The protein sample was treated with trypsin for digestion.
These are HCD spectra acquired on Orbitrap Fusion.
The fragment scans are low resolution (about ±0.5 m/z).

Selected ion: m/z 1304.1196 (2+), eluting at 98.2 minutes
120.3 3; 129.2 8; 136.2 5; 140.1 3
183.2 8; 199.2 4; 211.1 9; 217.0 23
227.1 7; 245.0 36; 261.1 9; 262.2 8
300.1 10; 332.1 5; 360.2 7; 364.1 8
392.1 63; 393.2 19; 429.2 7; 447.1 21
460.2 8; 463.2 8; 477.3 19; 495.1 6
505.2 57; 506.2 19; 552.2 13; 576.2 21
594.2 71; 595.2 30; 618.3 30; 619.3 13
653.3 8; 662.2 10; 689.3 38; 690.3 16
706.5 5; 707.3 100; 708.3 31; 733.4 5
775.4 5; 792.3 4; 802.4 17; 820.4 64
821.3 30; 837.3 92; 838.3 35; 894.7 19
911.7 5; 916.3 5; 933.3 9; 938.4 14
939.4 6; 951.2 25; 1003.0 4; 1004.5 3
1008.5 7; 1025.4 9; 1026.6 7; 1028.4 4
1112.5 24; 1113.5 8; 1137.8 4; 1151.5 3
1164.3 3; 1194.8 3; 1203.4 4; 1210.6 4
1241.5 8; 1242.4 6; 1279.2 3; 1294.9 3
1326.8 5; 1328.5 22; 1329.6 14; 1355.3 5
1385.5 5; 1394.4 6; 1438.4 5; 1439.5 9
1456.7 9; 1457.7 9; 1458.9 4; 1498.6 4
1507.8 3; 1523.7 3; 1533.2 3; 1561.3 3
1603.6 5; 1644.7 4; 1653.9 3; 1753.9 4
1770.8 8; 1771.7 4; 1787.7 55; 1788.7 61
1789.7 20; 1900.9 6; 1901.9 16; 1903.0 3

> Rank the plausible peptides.
SDPFFILPSFQSESSTPSTGGFSGK
Assignment confidence: very high, 99%
Other candidates: none in contention

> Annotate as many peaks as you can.
- 300.1: b3
- 429.2: b4-H2O
- 447.1: b4
- 477.3: y5-H2O
- 495.1: y5
- 552.2: y6
- 576.2: b5-H2O
- 594.2: b5
- 595.2: b5 isotope
- 653.3: y7
- 689.3: b6-H2O
- 690.3: b6-H2O isotope
- 707.3: b6
- 708.3: b6 isotope
- 792.3: a7
- 802.4: b7-H2O
- 820.4: b7
- 821.3: b7 isotope
- 837.3: y9
- 838.3: y9 isotope
- 894.7: y18 2+
- 938.4: y10
- 939.4: y10 isotope
- 951.2: y19 2+
- 1004.5: b9
- 1008.5: y11-NH3
- 1025.4: y11
- 1026.6: y11 isotope
- 1112.5: y12
- 1113.5: y12 isotope
- 1151.5: b10
- 1241.5: y13
- 1242.4: y13 isotope
- 1328.5: y14
- 1329.6: y14 isotope
- 1439.5: y15-NH3
- 1456.7: y15
- 1457.7: y15 isotope
- 1603.6: y16
- 1753.9: b16-NH3
- 1770.8: b16
- 1771.7: b16 isotope
- 1787.7: y18
- 1788.7: y18 isotope
- 1900.9: y19

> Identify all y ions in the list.
y5, y6, y7, y9, y10, y11, y12, y13, y14, y15, y16, y18 and y19.

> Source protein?
Brefeldin A-inhibited guanine nucleotide-exchange protein 3 (Arfgef3, Q3UGY8), residues 1929 to 1953.